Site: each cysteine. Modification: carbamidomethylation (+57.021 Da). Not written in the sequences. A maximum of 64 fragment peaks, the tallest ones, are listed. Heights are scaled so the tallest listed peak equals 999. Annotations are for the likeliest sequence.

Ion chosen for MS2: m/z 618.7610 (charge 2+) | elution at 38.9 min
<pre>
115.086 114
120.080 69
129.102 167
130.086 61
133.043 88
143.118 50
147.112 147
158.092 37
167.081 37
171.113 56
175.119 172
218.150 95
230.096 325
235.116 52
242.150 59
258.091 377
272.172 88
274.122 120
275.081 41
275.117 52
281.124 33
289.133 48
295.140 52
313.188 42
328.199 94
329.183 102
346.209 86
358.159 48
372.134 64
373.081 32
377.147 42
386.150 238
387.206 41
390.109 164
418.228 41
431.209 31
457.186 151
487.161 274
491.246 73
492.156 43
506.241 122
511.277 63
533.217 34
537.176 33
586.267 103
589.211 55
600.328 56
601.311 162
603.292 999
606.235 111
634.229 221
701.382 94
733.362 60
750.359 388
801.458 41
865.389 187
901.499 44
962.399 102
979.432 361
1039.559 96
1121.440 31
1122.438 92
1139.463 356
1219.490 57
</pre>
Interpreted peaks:
m/z 120.080: immonium F
m/z 129.102: y1-H2O
m/z 130.086: y1-NH3
m/z 133.043: immonium C(cam)
m/z 147.112: y1
m/z 218.150: y2
m/z 230.096: a2
m/z 258.091: b2
m/z 275.081: int. CN
m/z 328.199: y3-H2O
m/z 329.183: y3-NH3
m/z 346.209: y3
m/z 372.134: b3
m/z 377.147: int. NDF
m/z 386.150: int. PCQ
m/z 390.109: int. CND
m/z 457.186: int. PCQA
m/z 487.161: b4
m/z 506.241: y4
m/z 533.217: int. FPCQ
m/z 537.176: int. CNDF
m/z 586.267: y5-NH3
m/z 603.292: y5
m/z 606.235: a5
m/z 634.229: b5
m/z 750.359: y6
m/z 865.389: y7
m/z 962.399: y8-NH3
m/z 979.432: y8
m/z 1121.440: y9-H2O
m/z 1122.438: y9-NH3
m/z 1139.463: y9
Peptide: PCNDFPCQAK (confidence 99%)
Formula: C51H77N15O17S2; Calculated mass: 1235.5063 Da; Precursor mass error: +0.9 ppm; Measured neutral mass: 1235.507 Da; Residues whose order the peaks leave open: none

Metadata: Experimental condition: organism: Cuerna striata; material: spermatostyles (pooled from several males); extract: SDS-PAGE gel slice, in-gel tryptic digest; fraction: gel slice 3. Proteins were proteolysed with trypsin. The peptides were measured on Orbitrap Fusion Lumos.